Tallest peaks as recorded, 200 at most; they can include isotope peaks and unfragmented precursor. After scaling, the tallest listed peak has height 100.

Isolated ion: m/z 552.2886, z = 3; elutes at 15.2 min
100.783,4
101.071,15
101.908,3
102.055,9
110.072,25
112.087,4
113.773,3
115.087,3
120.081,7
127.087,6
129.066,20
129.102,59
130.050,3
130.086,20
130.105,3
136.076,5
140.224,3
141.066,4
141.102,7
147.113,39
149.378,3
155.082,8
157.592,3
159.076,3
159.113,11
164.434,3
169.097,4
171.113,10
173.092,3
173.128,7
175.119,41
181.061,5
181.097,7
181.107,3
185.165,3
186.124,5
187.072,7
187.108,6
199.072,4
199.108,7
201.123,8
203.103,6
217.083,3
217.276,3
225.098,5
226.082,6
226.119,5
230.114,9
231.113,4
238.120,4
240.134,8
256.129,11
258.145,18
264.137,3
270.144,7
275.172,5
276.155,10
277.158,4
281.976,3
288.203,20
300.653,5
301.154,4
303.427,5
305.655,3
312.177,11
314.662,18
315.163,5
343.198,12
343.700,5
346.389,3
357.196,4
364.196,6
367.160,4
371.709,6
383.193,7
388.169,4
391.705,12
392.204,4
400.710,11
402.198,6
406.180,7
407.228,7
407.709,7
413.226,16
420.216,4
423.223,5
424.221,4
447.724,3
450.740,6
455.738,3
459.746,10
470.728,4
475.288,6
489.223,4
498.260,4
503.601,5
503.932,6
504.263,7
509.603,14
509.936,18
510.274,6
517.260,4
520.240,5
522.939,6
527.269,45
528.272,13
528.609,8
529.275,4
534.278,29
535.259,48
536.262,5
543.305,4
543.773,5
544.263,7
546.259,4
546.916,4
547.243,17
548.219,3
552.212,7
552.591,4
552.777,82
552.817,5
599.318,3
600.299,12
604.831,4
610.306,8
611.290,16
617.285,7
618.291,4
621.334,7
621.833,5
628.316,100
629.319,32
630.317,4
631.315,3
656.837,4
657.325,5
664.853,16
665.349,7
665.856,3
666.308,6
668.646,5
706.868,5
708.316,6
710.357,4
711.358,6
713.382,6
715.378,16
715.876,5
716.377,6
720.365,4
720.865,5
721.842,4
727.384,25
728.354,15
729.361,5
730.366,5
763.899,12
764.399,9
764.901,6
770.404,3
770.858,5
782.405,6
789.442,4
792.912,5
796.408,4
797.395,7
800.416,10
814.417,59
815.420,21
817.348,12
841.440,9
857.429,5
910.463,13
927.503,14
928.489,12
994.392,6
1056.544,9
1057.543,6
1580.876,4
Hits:
1. AGPTSK[+57.0215]EISVTNTHR	85%
Elemental formula: C68H115N23O25; Theoretical neutral mass: 1653.8434 Da; Error: +0.3 ppm; Explained intensity: 50%; Bonds covered: 14 of 14; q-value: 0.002; Observed mass: 1653.844 Da; Stretches of unproven order: none
Peak assignments: 101.07 a2+, 102.06 immonium E, 110.07 immonium H, 112.09 immonium R-NH3, 127.09 internal-GP-CO, 129.07 b2+, 155.08 internal-GP, 159.11 internal-SV-CO, 169.10 internal-SV-H2O, 171.11 internal-PT-CO, 173.13 internal-IS-CO, 175.12 y1+, 181.10 internal-PT-H2O, 187.11 internal-SV, 199.11 internal-PT, 201.12 internal-IS, 226.12 b3+, 238.12 internal-GPT-H2O, 256.13 internal-GPT, 264.14 y4++, 305.66 y5-H2O++, 312.18 y2+, 314.66 y5++, 315.16 y5++ 13C, 364.20 y6++, 402.20 internal-SK[+57.0215]E, 407.71 y7++, 413.23 y3+, 455.74 b9-H2O++, 509.60 y13+++, 509.94 y13+++ 13C, 510.27 y13+++ 13C2, 527.27 y4+, 528.27 y4+ 13C, 528.61 y14+++, 529.28 y4+ 13C2, 599.32 b6+, 600.30 internal-PTSK[+57.0215]E, 610.31 y5-H2O+, 611.29 y5-NH3+, 621.33 y10++, 621.83 y10++ 13C, 628.32 y5+, 629.32 y5+ 13C, 630.32 y5+ 13C2, 631.32 y5+ 13C3, 664.85 y11++, 665.35 y11++ 13C, 665.86 y11++ 13C2, 713.38 internal-PTSK[+57.0215]EI, 715.38 y12++, 715.88 y12++ 13C, 716.38 y12++ 13C2, 727.38 y6+, 728.35 b7+, 729.36 b7+ 13C, 763.90 y13++, 764.40 y13++ 13C, 764.90 y13++ 13C2, 796.41 y7-H2O+, 797.40 y7-NH3+, 814.42 y7+, 815.42 y7+ 13C, 841.44 b8+, 910.46 b9-H2O+, 927.50 y8+, 1056.54 y9+, 1057.54 y9+ 13C

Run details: The digestion used trypsin. Mass spectrometer used: Q Exactive HF-X.